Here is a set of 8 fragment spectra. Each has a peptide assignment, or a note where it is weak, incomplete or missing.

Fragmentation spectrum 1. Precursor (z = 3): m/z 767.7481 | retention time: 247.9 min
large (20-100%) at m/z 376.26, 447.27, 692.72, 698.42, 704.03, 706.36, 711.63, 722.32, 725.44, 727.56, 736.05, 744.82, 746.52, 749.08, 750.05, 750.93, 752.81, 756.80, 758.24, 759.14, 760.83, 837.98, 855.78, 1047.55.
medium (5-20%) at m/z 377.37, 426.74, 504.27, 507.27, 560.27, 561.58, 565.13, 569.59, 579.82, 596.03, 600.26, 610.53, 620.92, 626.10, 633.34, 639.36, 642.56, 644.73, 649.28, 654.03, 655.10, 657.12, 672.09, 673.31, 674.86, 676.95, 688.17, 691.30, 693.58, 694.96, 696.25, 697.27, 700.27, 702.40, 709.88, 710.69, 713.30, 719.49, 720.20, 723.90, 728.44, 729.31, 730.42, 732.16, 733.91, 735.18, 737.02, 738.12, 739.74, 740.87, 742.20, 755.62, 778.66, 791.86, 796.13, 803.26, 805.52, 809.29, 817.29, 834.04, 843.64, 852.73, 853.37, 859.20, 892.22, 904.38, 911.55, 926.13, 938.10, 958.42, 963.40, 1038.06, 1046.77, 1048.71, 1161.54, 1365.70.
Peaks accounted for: -
Candidates, best first: none found

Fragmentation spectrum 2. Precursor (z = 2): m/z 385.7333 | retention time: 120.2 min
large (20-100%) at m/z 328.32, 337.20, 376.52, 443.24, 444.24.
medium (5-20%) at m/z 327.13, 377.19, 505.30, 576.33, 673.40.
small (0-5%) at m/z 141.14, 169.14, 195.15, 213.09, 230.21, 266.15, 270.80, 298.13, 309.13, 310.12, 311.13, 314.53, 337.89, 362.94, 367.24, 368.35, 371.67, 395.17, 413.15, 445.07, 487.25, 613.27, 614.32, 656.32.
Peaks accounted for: -
Candidates, best first: no confident match

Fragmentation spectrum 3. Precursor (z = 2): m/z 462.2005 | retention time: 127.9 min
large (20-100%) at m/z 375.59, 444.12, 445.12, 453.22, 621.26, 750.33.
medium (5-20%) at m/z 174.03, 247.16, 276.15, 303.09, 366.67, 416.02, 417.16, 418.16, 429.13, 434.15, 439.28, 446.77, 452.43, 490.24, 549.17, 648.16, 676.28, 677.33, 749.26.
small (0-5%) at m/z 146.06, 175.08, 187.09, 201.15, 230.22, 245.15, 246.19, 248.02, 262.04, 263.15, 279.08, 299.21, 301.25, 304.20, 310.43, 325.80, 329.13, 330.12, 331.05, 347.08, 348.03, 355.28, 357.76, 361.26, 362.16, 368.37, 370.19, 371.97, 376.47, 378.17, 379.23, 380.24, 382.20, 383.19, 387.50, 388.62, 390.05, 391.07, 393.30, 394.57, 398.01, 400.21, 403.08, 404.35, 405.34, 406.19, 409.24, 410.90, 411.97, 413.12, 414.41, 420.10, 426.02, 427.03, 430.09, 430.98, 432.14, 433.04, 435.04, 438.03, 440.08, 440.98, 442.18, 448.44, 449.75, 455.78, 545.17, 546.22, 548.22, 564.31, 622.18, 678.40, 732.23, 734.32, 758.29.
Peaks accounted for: 375.59 [y6++]; 453.22 [prec-H2O++]; 750.33 [y6+]; 621.26 [y5+]; 490.24 [y4+]; 434.15 [b3+]; 276.15 [y2+]; 174.03 [b1+]; 303.09 [b2+]; 366.67 [y6-H2O++]; 648.16 [b5+]; 749.26 [b6+]; 549.17 [b4+]; 146.06 [a1+]; 175.08 [y1+]; 406.19 [a3+]; 622.18 [y5+ 13C]; 435.04 [b3+ 13C]
Candidates, best first:
1. (ac)-MEMDVTR - 85%
Modified residues: acetylation on the N-terminus; Molecular formula: C36H62N10O14S2; Precursor mass error: -2.6 ppm; Bond coverage: 6 of 6; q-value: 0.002

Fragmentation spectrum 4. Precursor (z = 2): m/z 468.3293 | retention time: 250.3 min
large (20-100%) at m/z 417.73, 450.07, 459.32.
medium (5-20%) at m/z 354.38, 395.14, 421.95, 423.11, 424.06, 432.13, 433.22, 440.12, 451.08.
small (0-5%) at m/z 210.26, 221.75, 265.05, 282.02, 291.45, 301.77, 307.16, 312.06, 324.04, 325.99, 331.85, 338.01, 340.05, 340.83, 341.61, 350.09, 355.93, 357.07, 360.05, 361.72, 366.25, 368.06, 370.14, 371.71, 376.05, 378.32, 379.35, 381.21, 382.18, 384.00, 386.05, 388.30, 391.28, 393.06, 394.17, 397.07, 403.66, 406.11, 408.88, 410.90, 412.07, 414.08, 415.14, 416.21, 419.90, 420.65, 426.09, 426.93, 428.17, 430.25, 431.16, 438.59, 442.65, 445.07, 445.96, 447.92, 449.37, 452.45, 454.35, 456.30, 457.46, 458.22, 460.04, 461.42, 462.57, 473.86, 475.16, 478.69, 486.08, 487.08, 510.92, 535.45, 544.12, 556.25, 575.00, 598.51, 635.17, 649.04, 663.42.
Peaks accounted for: -
Candidates, best first: none found

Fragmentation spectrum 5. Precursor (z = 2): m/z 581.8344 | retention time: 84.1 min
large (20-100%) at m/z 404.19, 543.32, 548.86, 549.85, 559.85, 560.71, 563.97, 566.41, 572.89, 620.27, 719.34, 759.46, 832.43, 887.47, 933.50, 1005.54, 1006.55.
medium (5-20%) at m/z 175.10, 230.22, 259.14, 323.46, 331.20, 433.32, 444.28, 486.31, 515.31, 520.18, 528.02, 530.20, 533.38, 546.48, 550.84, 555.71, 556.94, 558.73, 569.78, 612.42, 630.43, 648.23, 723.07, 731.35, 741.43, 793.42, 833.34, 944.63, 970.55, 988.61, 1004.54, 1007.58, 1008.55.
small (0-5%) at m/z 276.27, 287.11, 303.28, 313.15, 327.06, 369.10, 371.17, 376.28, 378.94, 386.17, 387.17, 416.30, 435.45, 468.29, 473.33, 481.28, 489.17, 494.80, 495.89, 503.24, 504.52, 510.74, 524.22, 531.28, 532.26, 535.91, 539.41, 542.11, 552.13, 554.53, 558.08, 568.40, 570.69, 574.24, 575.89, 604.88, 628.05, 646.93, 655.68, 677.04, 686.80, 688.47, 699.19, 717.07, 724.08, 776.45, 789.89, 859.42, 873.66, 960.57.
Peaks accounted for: -
Candidates, best first: no peptide assigned

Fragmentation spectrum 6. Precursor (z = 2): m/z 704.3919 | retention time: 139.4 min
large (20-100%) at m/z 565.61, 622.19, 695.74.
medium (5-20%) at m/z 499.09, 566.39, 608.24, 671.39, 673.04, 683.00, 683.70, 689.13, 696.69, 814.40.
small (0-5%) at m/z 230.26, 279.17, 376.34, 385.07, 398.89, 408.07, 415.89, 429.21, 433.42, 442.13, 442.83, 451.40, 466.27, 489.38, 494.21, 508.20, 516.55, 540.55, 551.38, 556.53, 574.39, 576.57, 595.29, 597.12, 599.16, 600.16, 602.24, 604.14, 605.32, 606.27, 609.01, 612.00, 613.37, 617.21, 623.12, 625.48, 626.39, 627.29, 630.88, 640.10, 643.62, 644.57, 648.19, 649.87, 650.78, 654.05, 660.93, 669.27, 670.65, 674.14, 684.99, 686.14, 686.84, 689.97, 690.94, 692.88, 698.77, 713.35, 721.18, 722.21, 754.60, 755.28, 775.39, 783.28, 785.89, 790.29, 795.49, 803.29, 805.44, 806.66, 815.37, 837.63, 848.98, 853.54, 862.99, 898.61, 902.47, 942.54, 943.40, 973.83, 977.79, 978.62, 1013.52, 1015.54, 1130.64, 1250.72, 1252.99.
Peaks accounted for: -
Candidates, best first: none found

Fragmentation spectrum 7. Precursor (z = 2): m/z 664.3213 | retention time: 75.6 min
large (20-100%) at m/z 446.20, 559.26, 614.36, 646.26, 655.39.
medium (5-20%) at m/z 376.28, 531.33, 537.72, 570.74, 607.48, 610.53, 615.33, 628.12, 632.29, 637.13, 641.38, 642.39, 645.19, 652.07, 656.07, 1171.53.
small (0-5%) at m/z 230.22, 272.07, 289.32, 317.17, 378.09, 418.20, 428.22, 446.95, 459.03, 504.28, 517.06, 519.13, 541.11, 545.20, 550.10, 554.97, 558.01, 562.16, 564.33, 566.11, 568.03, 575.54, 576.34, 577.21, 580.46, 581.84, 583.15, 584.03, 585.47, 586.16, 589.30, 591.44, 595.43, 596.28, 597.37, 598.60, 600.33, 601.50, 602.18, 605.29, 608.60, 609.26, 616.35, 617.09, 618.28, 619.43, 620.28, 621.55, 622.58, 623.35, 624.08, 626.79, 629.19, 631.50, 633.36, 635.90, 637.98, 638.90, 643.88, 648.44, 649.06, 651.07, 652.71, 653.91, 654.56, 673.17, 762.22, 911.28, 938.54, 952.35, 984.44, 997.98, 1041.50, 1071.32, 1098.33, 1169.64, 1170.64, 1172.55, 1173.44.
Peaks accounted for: -
Candidates, best first: no reliable match

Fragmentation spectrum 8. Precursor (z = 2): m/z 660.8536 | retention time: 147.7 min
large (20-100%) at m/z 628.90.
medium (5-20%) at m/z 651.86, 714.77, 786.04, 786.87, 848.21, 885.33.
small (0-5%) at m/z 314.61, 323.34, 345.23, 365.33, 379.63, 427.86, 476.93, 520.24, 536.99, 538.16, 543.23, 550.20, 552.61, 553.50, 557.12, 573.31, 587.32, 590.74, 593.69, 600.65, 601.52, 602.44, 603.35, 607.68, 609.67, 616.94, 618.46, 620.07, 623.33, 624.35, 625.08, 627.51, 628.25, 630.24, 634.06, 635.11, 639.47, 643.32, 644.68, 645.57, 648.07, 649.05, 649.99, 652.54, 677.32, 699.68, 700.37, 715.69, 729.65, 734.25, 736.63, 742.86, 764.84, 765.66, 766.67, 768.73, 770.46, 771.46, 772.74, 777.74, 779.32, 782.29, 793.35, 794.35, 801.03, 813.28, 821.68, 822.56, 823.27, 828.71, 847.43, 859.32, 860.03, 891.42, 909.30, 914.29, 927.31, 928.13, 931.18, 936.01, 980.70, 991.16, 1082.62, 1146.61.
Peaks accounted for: -
Candidates, best first: not identified

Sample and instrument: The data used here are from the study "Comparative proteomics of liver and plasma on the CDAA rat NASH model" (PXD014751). The sample under study is from Rattus norvegicus. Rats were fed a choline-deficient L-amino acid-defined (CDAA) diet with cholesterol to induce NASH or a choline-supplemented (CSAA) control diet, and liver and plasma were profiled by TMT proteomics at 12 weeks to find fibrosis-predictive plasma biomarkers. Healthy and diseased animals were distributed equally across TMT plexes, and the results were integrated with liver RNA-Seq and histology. Sample details: strain: Han Wistar (RjHan:WI); time: 12 weeks on diet; diet: CDAA and CSAA animals mixed in one TMT plex. Digestion enzyme: trypsin. The measurements used Orbitrap Fusion Lumos as the mass spectrometer and CID for fragmentation. MS2 resolution: low (0.5 m/z tolerance).